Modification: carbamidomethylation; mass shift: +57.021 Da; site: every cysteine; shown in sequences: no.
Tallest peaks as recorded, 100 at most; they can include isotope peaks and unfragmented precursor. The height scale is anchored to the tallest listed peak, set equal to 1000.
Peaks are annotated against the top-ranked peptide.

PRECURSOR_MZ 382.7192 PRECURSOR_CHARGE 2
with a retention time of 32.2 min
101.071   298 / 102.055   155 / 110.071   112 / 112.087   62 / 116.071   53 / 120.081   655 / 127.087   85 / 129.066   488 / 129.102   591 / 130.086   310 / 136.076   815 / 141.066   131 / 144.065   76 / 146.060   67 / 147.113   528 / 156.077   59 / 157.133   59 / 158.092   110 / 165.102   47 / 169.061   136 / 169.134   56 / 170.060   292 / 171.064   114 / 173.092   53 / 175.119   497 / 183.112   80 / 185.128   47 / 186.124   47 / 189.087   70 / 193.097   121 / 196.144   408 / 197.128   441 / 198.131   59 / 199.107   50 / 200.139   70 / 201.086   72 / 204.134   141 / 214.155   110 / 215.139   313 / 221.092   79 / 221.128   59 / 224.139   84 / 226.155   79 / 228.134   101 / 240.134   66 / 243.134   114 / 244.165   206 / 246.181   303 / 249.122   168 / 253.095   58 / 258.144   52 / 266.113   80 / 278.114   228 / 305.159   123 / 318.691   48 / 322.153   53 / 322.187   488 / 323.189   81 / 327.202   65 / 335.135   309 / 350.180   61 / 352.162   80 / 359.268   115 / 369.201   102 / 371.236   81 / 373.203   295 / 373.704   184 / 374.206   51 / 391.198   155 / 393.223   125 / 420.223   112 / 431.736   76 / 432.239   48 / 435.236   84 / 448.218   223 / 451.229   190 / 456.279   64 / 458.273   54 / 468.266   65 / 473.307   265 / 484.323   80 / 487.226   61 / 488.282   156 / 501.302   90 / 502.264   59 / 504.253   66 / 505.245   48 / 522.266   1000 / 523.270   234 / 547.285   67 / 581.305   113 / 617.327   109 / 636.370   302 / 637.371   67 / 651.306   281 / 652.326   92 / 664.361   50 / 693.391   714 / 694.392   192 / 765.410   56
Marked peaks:
147.113,y1 +K
246.181,y2 +V
359.268,y3 +L
473.307,y4 +N
636.370,y5 +Y
318.691,y5++
693.391,y6 +G
129.066,b2 +AG
129.102,y1-H2O
130.086,y1-NH3
456.279,y4-NH3
101.071,a2
327.202,internal-NLV
335.135,internal-GYN
391.198,internal-YNL
448.218,internal-GYNL
136.076,imm. Y
637.371,y5 isotope
694.392,y6 isotope
What it could be:
1. AGYNLVK - secure, 99%
Modified residues: none; Chemical formula: C35H57N9O10; Monoisotopic mass: 763.4228 Da; Intensity explained: 34%; Bond coverage: 6 of 6; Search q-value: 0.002; Protein: Uncharacterized protein (AXG93_2727s1350, A0A176VBT1); Organism: Marchantia polymorpha

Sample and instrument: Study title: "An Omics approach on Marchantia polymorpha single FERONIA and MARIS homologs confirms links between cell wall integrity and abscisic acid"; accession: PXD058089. In terms of species, the sample is from Marchantia polymorpha. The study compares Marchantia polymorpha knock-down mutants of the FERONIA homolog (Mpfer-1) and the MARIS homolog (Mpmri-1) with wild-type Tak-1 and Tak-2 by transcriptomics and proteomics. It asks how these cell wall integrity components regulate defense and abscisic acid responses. Sample conditions: run type: fraction series; material: thallus with rhizoids; pooled conditions: Tak-1, Tak-2, Mpfer-1, Mpmri-1; extract: strong cation exchange fractionation; fraction: SCX fraction 7. Protease used: trypsin. Peptides were fragmented with HCD and the spectra were recorded on Q Exactive Plus.